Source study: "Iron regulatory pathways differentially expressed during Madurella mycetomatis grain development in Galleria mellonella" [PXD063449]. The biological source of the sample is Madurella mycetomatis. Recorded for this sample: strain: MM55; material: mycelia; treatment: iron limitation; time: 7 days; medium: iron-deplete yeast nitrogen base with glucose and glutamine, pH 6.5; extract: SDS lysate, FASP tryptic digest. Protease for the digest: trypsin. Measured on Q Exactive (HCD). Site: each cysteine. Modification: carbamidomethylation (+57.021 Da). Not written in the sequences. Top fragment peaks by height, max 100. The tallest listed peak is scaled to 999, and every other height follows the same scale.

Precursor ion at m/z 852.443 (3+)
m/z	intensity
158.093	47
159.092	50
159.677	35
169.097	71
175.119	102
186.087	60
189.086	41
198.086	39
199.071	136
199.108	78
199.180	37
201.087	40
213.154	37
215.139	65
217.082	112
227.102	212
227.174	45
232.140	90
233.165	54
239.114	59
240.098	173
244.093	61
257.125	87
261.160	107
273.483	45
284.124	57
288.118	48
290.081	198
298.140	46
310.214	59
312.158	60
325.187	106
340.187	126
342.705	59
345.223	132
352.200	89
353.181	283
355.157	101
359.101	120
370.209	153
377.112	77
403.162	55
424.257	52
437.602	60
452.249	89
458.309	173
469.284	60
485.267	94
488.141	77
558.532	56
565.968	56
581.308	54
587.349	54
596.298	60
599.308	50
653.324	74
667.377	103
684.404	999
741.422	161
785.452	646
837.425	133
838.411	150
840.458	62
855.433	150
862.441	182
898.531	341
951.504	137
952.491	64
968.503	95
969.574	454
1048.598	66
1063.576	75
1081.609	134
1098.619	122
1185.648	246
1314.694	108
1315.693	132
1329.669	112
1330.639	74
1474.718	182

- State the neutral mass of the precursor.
  2554.307 Da, where the mass equals 3 times (m/z − 1.00728).

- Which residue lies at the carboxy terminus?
  That is arginine (R).

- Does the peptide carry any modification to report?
  No modifications to list.

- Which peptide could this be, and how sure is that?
  QQLVNSGQLLCESEALTPEILGR [confident]

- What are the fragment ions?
  175.119 -> y1, 232.140 -> y2, 345.223 -> y3, 458.309 -> y4, 587.349 -> y5, 684.404 -> y6, 342.705 -> y6^2+, 785.452 -> y7, 898.531 -> y8, 969.574 -> y9, 1098.619 -> y10, 1185.648 -> y11, 1314.694 -> y12, 1474.718 -> y13, 257.125 -> b2, 370.209 -> b3, 469.284 -> b4, 855.433 -> b8, 1081.609 -> b10, 158.093 -> y1-NH3, 667.377 -> y6-NH3, 239.114 -> b2-H2O, 240.098 -> b2-NH3, 352.200 -> b3-H2O, 353.181 -> b3-NH3, 452.249 -> b4-NH3, 653.324 -> b6-NH3, 837.425 -> b8-H2O, 838.411 -> b8-NH3, 1063.576 -> b10-H2O, 186.087 -> int. GQ, 189.086 -> int. ES-CO, 199.071 -> int. ES-H2O, 199.108 -> int. TP, 199.180 -> int. LL-CO, 201.087 -> int. EA, 215.139 -> int. LT, 217.082 -> int. ES, 227.102 -> int. PE, 227.174 -> int. LL, 288.118 -> int. SEA, 290.081 -> int. CE, 340.187 -> int. PEI, 359.101 -> int. CES-H2O, 377.112 -> int. CES, 403.162 -> int. LCE, 1315.693 -> y12 iso1

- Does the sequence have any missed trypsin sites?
  Zero missed sites.

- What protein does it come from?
  Pyrimidine-specific carbamoyl phosphate synthase-aspartate carbamoyl transferase (MMYC01_201865, A0A175WE74), residues 2135 to 2157; it is shared, with other genes numbering 1.